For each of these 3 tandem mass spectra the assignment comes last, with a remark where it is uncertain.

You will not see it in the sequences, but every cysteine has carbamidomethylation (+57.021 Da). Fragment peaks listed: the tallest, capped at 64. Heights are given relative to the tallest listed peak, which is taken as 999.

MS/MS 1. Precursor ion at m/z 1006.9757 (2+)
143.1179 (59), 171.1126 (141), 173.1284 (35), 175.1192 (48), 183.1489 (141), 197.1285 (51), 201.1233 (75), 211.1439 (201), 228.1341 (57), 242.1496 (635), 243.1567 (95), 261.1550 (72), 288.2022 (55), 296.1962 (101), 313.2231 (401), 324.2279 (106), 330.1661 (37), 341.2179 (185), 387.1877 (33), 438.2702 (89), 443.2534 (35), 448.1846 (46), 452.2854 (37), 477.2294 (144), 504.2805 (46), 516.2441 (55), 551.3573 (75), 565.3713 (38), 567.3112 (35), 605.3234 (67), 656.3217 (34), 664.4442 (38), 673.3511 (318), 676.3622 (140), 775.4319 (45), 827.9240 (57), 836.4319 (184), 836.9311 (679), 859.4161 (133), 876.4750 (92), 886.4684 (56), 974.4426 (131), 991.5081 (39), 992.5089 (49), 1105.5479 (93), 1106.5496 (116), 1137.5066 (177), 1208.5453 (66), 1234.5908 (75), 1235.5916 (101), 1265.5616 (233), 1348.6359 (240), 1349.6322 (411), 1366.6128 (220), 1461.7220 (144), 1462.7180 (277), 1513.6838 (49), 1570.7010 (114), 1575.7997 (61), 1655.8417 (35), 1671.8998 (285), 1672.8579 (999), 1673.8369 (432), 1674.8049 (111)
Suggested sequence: ISLEGFTGAYDGEPVSENK
Probability correct: 0.99
Calculated monoisotopic mass: 2011.9375 Da | Matched intensity: 21% | Bonds covered: 12 of 18 | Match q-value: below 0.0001 | Observed mass: 2011.937 Da
Fragment annotation: 173.1284 [a2], 201.1233 [b2], 261.1550 [y2], 296.1962 [b3-H2O], 330.1661 [SLE internal], 387.1877 [SLEG internal], 443.2534 [b4], 477.2294 [y4], 656.3217 [y6-NH3], 673.3511 [y6], 859.4161 [y8], 974.4426 [y9], 1137.5066 [y10], 1208.5453 [y11], 1265.5616 [y12], 1366.6128 [y13], 1513.6838 [y14], 1570.7010 [y15]
Likely also present: IGAVPIINENDTVATSEIR (2+), giving 171.1126 [b2], 175.1192 [y1], 242.1496 [b3], 288.2022 [y2], 341.2179 [b4], 438.2702 [b5], 504.2805 [y4], 551.3573 [b6], 605.3234 [y5], 664.4442 [b7], 676.3622 [y6], 775.4319 [y7], 876.4750 [y8], 991.5081 [y9], 1105.5479 [y10], 1234.5908 [y11], 1348.6359 [y12], 1461.7220 [y13]

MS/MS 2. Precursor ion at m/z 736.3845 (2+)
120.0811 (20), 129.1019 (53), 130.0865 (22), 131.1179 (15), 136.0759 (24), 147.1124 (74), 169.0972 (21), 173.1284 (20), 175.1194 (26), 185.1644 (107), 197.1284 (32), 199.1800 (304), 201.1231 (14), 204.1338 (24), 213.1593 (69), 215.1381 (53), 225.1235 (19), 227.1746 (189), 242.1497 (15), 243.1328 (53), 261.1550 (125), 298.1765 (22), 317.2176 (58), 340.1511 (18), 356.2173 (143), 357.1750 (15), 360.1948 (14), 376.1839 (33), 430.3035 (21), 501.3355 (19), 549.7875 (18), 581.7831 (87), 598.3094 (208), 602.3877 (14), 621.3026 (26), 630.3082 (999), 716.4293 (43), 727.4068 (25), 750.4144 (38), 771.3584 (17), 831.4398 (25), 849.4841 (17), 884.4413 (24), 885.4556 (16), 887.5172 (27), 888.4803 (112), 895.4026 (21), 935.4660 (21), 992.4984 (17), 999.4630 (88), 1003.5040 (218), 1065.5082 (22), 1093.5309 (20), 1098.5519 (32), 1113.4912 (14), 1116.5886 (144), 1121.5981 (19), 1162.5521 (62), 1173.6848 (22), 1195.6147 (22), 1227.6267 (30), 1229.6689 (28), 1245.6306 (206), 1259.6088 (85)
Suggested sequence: LVPPGIM(ox)MQIDGGK
Probability correct: 0.55
Alternatives: LVPPGIMM(ox)QIDGGK (confidence 0.45)
Observed mass: 1470.754 Da
Fragment annotation, assuming the first: 129.1019 [y1-H2O], 130.0865 [y1-NH3], 147.1124 [y1], 185.1644 [a2], 197.1284 [VP internal], 204.1338 [y2], 213.1593 [b2], 242.1497 [QI internal], 261.1550 [y3], 357.1750 [QID internal], 376.1839 [y4], 581.7831 [y11++], 598.3094 [y12-CH4SO++], 621.3026 [y12-H2O++], 630.3082 [y12++], 895.4026 [y8], 1065.5082 [y10], 1098.5519 [y11-CH4SO], 1162.5521 [y11], 1195.6147 [y12-CH4SO], 1259.6088 [y12]
Likely also present: IIEIDGDNTAIGIK (2+), giving 227.1746 [b2], 317.2176 [y3], 356.2173 [b3], 430.3035 [y4], 501.3355 [y5], 602.3877 [y6], 716.4293 [y7], 888.4803 [y9], 1003.5040 [y10], 1116.5886 [y11], 1245.6306 [y12]

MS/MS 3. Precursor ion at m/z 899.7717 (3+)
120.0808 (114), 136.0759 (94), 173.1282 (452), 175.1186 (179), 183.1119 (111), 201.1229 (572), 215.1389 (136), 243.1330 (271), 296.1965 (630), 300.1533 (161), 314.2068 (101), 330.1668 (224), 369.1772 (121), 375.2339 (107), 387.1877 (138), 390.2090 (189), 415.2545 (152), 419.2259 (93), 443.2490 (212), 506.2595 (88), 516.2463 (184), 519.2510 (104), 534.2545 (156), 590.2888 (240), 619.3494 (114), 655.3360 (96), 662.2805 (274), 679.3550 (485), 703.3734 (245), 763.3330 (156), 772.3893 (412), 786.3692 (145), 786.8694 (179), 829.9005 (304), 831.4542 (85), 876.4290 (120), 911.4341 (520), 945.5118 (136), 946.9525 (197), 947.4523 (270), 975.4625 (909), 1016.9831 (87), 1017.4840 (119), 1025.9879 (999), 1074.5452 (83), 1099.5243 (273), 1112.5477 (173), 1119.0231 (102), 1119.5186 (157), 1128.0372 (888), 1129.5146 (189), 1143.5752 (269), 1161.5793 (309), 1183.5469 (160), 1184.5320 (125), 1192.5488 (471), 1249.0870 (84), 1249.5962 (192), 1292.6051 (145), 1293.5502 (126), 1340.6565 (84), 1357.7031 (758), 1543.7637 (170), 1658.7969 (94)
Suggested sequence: ISLEGFTGAYDGEPVSENKLAESQR
Probability correct: 0.99
Calculated monoisotopic mass: 2696.2930 Da | Matched intensity: 84% | Bonds covered: 20 of 24 | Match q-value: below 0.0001 | Observed mass: 2696.293 Da
Fragment annotation: 120.0808 [imm. F], 136.0759 [imm. Y], 173.1282 [a2], 175.1186 [y1], 183.1119 [b2-H2O], 201.1229 [b2], 215.1389 [LE-CO internal], 243.1330 [LE internal], 296.1965 [b3-H2O], 300.1533 [LEG internal], 314.2068 [b3], 330.1668 [SLE internal], 387.1877 [SLEG internal], 390.2090 [y3], 415.2545 [a4], 443.2490 [b4], 519.2510 [y4], 590.2888 [y5], 655.3360 [PVSENK internal], 679.3550 [y12++], 703.3734 [y6], 772.3893 [y14++], 829.9005 [y15++], 911.4341 [y16++], 945.5118 [y8], 946.9525 [y17++], 947.4523 [y17++ isotope], 975.4625 [y18++], 1016.9831 [y19-H2O++], 1017.4840 [y19-NH3++], 1025.9879 [y19++], 1074.5452 [y9], 1099.5243 [y20++], 1119.0231 [y21-H2O++], 1119.5186 [y21-NH3++], 1128.0372 [y21++], 1143.5752 [y10-H2O], 1161.5793 [y10], 1183.5469 [y22-H2O++], 1192.5488 [y22++], 1249.0870 [y23++], 1249.5962 [y23++ isotope], 1292.6051 [y24++], 1357.7031 [y12], 1543.7637 [y14], 1658.7969 [y15]

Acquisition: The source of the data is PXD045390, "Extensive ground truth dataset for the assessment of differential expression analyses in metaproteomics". The protein sample was treated with trypsin for digestion. Fragmentation by HCD; spectra measured on Orbitrap Exploris 480.